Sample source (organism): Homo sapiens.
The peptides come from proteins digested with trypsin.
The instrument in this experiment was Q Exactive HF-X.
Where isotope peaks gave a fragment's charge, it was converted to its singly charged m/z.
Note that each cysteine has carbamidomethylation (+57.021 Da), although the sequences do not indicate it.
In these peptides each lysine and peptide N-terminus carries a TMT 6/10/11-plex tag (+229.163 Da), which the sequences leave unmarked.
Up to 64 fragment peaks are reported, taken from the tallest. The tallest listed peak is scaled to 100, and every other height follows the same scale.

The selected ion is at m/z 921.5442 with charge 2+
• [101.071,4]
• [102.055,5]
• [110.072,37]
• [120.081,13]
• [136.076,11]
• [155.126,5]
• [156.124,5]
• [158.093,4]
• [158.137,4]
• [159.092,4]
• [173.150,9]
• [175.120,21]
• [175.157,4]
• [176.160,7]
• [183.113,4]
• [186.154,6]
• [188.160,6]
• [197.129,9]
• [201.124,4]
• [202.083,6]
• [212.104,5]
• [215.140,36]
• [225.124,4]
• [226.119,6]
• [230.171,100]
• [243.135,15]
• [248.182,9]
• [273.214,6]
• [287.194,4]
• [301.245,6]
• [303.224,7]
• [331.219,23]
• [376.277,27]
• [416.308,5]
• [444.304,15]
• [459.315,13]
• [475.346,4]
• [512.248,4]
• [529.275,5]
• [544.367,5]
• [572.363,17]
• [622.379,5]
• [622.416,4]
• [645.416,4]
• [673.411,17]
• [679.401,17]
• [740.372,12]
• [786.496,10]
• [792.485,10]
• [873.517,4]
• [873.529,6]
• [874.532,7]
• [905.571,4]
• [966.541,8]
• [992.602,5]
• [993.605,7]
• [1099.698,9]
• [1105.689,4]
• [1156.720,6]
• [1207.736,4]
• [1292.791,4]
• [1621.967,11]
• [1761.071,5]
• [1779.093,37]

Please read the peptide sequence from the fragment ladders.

The precursor is at m/z 921.5442, its charge is 2+, and its neutral mass is 1841.074 Da.

b ions read from the N-terminal end; the starting point is a proton (1.007):
b1 331.219: +330.212 = T with the terminal +229.16
b2 444.304: +113.085 = L/I
b3 572.363: +128.059 = Q
b4 673.411: +101.048 = T
b5 786.496: +113.085 = L/I
b6 873.529: +87.033 = S
b8 1099.698: +226.169 = tentatively L/I + L/I
b9 1156.720: +57.022 = G
Mass difference, last b ion to MH+ minus H2O: 667.35 = unidentified residues

From these steps alone: TLQTLS(226.169 Da)G(667.35 Da). Each L may be isoleucine.

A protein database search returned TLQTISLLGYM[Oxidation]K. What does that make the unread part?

- LL: calculated 226.168, observed 226.169
- YM[Oxidation]K[TMT6plex]: calculated 667.357, observed 667.35
Calculated mass 1841.074 Da; observed 1841.074 Da.

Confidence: high, 99%
Matched peaks:
whole tag 230.171
y1 376.277
b1 331.219
b4 673.411
b3 572.363
y4-CH4SO 679.401
b2 444.304
y2-CH4SO 459.315
imm(Y) 136.076
b5 786.496
y5-CH4SO 792.485
b8 1099.698
a1 303.224
b6 873.529
b9 1156.720
a3 544.367
y3-CH4SO 622.379
y7-CH4SO 992.602
a2 416.308
a4 645.416
imm(Q) 101.071
y6-CH4SO 905.571
y8-CH4SO 1105.689